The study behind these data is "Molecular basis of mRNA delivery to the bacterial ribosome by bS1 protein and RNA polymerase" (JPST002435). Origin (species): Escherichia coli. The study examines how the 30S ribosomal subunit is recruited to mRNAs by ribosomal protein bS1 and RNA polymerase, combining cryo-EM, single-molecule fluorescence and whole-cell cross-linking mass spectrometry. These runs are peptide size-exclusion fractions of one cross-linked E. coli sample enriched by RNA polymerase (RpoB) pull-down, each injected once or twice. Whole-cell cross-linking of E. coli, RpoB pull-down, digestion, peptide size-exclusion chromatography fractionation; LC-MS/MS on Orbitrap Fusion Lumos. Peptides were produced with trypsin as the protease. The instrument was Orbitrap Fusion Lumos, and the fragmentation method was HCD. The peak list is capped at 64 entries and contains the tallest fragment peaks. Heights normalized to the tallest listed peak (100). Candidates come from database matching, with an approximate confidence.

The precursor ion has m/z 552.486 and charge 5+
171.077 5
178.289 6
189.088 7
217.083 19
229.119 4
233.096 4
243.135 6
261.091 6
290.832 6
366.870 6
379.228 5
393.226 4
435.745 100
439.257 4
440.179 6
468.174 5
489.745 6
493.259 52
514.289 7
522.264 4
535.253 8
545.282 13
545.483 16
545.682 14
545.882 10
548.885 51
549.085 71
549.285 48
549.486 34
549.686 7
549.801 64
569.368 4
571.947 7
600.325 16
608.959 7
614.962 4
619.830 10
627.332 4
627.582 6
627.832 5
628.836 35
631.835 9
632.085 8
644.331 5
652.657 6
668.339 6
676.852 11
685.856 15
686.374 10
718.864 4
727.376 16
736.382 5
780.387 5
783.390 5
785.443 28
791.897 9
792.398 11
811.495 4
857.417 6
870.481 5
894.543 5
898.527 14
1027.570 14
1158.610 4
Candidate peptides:
#1 TDLDKLVIEMETNGTIDPEEAIRR | 0.99
Elemental formula: C116H196N32O43S
Share of listed intensity explained: 79%
Cleavages seen: 13 of 23
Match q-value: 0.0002
Protein match: DNA-directed RNA polymerase subunit alpha (rpoA, P0A7Z6)
Taxon: Escherichia coli
Precursor neutral mass: 2757.394 Da
Assignments: 435.745 y7++; 549.085 precursor-NH3^5; 549.801 y9++; 493.259 y8++; 548.885 precursor-H2O^5; 549.285 precursor-NH3^5 isotope; 628.836 y11++; 549.486 precursor-NH3^5 2nd isotope; 785.443 b7; 217.083 b2; 600.325 y10++; 727.376 y13-H2O++; 685.856 y12++; 1027.570 b9; 898.527 b8; 676.852 y12-H2O++; 792.398 y14-H2O++ isotope; 619.830 y11-H2O++; 686.374 b6; 791.897 y14-H2O++; 189.088 a2; 514.289 b9++; 549.686 precursor-NH3^5 3rd isotope; 243.135 int IE; 366.870 y9+++; 261.091 int EM; 857.417 y15-H2O++; 290.832 y7+++; 644.331 b11++; 870.481 y7; 780.387 b14++; 736.382 y13++; 393.226 b7++; 233.096 int EM-CO; 229.119 int DL; 1158.610 b10